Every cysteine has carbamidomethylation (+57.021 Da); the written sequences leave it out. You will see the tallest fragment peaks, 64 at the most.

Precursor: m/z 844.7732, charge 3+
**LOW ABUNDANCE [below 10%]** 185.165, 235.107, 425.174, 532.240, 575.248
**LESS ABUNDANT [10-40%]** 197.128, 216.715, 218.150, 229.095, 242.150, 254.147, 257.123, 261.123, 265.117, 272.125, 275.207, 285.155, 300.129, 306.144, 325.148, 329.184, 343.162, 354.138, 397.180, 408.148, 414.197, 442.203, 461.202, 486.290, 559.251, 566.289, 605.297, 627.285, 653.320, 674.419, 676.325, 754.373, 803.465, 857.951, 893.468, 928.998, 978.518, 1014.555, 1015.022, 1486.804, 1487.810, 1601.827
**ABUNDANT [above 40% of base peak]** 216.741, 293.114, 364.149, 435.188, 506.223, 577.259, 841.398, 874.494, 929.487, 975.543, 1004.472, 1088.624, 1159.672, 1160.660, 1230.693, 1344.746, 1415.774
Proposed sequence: AAYEAAVAANNAANAALTAENTAIKK, probability 0.99
Mods: none
Molecular formula: C108H178N32O38
Calculated monoisotopic mass: 2531.2980 Da
Precursor error: -0.1 ppm
Matched intensity: 59%
Bonds covered: 18 of 25
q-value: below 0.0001
Order not fixed by the main ion series: A1-Y3, N21-I24
Interpreted peaks: 975.543 is y9; 1159.672 is y11; 1088.624 is y10; 1415.774 is y14; 1344.746 is y13; 364.149 is internal AYE; 435.188 is b4; 293.114 is internal YE; 1230.693 is y12; 506.223 is b5; 874.494 is y8; 577.259 is b6; 306.144 is b3; 242.150 is internal AAV; 674.419 is y6; 272.125 is internal EAA; 893.468 is y18++; 676.325 is b7; 275.207 is y2; 1487.810 is y15 isotope; 300.129 is internal ANN; 857.951 is y17++; 1486.804 is y15; 978.518 is y20++; 265.117 is internal YE-CO; 803.465 is y7; 257.123 is internal AAN; 928.998 is y19++; 559.251 is b6-H2O; 235.107 is internal AY
Further peaks fit a co-eluting peptide: EASTGFVNDGNGMTFYSTSGYQAK [z=3] - 218.150 is y2; 566.289 is y5; 653.320 is y6; 754.373 is y7; 841.398 is y8

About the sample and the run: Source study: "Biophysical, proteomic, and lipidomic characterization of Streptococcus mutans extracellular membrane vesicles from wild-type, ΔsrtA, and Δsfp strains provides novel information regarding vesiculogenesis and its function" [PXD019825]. Sample: Streptococcus mutans serotype C. Enzyme: trypsin. Analysis was carried out on Q Exactive HF.